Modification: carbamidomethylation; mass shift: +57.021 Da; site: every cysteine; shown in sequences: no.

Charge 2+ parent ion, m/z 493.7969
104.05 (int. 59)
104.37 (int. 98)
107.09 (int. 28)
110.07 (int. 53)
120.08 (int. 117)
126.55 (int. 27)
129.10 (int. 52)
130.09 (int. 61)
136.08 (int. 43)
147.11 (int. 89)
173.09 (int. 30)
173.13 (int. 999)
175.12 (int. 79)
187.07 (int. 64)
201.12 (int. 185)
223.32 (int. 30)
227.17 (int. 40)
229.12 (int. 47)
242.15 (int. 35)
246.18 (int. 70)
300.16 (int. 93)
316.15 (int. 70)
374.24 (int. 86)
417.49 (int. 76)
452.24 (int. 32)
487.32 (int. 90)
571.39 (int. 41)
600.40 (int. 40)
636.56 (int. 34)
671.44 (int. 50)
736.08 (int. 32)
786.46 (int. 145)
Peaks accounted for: y1 +K 147.11; y2 +V 246.18; y4 +GA 374.24; y5 +I 487.32; y6 +L 600.40; y7 +A 671.44; y8 +D 786.46; b2 +SL 201.12; b3 +D 316.15; y1-H2O 129.10; y1-NH3 130.09; a2 173.13; internal DA 187.07; internal LI 227.17; internal LD 229.12; internal IGA 242.15; internal LDA 300.16
Peptide call: SLDALIGAVK
Confidence: 99%
Modified residues: none | Elemental formula: C44H79N11O14 | Calculated mass: 985.5808 Da | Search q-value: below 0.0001 | Protein's organism: Bordetella bronchiseptica

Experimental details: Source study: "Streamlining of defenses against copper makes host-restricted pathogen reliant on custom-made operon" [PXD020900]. Species of origin: Bordetella bronchiseptica. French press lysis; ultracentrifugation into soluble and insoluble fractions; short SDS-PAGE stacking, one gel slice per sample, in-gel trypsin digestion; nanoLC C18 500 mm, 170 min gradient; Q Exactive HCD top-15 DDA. Experimental condition: material: cells; medium: Stainer-Scholte medium. Protease used: trypsin. The instrument used was Q Exactive.